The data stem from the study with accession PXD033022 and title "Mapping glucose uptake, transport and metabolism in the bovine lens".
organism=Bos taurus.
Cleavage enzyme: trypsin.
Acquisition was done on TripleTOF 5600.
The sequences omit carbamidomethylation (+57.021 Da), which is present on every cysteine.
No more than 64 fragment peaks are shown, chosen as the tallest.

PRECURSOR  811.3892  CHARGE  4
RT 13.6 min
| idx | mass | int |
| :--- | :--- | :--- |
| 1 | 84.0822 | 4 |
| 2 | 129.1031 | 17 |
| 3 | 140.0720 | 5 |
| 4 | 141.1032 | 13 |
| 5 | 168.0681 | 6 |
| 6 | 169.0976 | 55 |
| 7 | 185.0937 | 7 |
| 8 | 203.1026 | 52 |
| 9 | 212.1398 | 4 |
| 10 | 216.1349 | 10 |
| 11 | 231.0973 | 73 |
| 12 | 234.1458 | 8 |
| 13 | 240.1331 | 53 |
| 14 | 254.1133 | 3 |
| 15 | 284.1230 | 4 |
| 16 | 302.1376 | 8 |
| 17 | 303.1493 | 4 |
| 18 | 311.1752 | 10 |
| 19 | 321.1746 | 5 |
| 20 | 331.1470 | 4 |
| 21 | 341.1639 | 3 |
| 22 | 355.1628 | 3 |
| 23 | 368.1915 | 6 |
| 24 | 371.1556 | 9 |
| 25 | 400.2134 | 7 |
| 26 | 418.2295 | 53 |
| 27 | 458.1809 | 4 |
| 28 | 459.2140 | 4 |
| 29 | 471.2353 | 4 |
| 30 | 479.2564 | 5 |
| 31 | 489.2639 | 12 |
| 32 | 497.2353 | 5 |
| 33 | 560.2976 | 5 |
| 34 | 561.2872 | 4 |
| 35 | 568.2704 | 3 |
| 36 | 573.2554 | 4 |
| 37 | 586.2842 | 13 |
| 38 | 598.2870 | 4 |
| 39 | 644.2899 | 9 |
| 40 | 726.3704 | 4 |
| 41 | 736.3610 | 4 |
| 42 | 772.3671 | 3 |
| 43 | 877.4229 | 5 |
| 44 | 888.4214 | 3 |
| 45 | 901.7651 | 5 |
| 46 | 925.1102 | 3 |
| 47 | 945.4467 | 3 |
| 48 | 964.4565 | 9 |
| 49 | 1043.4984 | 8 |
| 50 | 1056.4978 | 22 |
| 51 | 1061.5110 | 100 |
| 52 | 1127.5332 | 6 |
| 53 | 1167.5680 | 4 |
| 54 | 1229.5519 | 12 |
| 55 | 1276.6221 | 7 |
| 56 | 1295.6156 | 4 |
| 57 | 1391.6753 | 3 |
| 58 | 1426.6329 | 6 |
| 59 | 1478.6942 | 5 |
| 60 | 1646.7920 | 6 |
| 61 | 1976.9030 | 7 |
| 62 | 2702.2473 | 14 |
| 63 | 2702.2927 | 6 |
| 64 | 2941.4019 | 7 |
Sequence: TEAPAAPAAQETKSDGAPASDSKPSSTEAAPSSK - 99%
Mods: none
Chemical formula: C133H216N38O56
Monoisotopic mass: 3241.5222 Da
Precursor mass error: +1.7 ppm
Bonds covered: 18 of 33
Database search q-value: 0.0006
Protein match: Brain acid soluble protein 1 (BASP1, P80724)
Neutral mass: 3241.528 Da
Marked peaks:
y11: 1061.5110
b2: 231.0973
internal AP: 169.0976
y4: 418.2295
internal APA: 240.1331
a2: 203.1026
y1-H2O: 129.1031
internal PASDSK: 586.2842
internal AP-CO: 141.1032
y5: 489.2639
y2-H2O: 216.1349
y10: 964.4565
internal PASD: 371.1556
y11-H2O: 1043.4984
y2: 234.1458
b3: 302.1376
y31: 2941.4019
y13: 1276.6221
internal PS: 185.0937
y21: 1976.9030
y4-H2O: 400.2134
y28: 2702.2927
internal PAAQ: 368.1915
y17: 1646.7920
y15: 1478.6942
internal PAAQE: 497.2353
y3: 321.1746
y6: 560.2976
y9: 877.4229
internal PSSTEA: 573.2554
internal PAAQET: 598.2870
Imm-K-NH3: 84.0822
b3-H2O: 284.1230
y14: 1391.6753
y29+++: 925.1102
y20++: 945.4467